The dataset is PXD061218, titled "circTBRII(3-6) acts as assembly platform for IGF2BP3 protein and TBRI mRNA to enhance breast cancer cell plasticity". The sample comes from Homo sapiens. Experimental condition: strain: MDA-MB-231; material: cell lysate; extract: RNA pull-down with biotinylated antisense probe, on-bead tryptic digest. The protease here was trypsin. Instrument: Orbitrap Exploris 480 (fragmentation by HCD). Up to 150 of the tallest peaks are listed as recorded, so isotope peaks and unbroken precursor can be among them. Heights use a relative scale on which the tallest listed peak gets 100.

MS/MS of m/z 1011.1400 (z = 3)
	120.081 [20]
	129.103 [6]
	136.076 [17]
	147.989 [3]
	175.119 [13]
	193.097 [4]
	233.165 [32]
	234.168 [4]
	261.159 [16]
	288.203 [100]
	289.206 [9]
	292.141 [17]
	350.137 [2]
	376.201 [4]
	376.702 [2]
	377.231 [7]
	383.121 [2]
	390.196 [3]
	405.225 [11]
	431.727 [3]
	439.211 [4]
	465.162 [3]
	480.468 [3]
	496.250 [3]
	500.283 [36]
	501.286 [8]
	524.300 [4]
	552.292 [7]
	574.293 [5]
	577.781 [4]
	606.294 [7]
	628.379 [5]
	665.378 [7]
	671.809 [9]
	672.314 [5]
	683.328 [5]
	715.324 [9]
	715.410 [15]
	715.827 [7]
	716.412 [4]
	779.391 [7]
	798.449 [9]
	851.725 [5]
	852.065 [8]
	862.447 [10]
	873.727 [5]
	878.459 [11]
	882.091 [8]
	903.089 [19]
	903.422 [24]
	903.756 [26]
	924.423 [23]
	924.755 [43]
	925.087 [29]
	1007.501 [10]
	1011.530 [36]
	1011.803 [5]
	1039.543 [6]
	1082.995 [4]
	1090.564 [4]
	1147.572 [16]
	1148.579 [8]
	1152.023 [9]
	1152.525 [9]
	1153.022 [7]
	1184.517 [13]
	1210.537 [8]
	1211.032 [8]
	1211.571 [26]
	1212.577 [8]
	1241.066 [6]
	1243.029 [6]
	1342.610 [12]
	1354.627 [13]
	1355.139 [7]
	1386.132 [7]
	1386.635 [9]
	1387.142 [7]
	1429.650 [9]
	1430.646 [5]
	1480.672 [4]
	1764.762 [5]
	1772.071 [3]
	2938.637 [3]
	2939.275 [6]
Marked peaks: {"175.119": "y1 +R", "288.203": "y2 +L", "500.283": "y4 +PD", "628.379": "y5 +K", "715.410": "y6 +S", "862.447": "y7 +M[+15.9949]", "431.727": "y7^2", "496.250": "y8^2 +E", "577.781": "y9^2 +Y", "1211.571": "y10 +G", "606.294": "y10^2", "1342.610": "y11 +M", "671.809": "y11^2", "1429.650": "y12 +S", "715.324": "y12^2", "1764.762": "y15 +GYD", "1386.132": "y25^2", "924.423": "y25^3", "261.159": "b2 +FL", "552.292": "b5 +PGH", "665.378": "b6 +L", "1039.543": "b10", "798.449": "y7-CH4SO", "1147.572": "y10-CH4SO", "574.293": "y10-CH4SO^2", "683.328": "y12-CH4SO^2", "1480.672": "y13-CH4SO", "233.165": "a2", "524.300": "a5", "292.141": "internal PGH", "350.137": "internal EGY", "405.225": "internal LPGH", "465.162": "internal EGYD", "120.081": "imm. F", "136.076": "imm. Y", "234.168": "a2 M+1", "289.206": "y2 M+1", "501.286": "y4 M+1", "672.314": "y11^2 M+1", "715.827": "y12^2 M+1", "716.412": "y6 M+1", "924.755": "y25^3 M+1", "925.087": "y25^3 M+2", "1148.579": "y10-CH4SO M+1", "1212.577": "y10 M+1", "1386.635": "y25^2 M+1", "1387.142": "y25^2 M+2", "1430.646": "y12 M+1"}
Candidate sequences:
- FLPGHLGM[+15.9949]GLVEGYDSMGYEM[+15.9949]SKPDLR: confident, 99%
Modified residues: oxidation on M8 and oxidation on M21
Error: +1.9 ppm
Intensity explained: 67%
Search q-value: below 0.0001
Species: Homo sapiens
Neutral mass: 3030.398 Da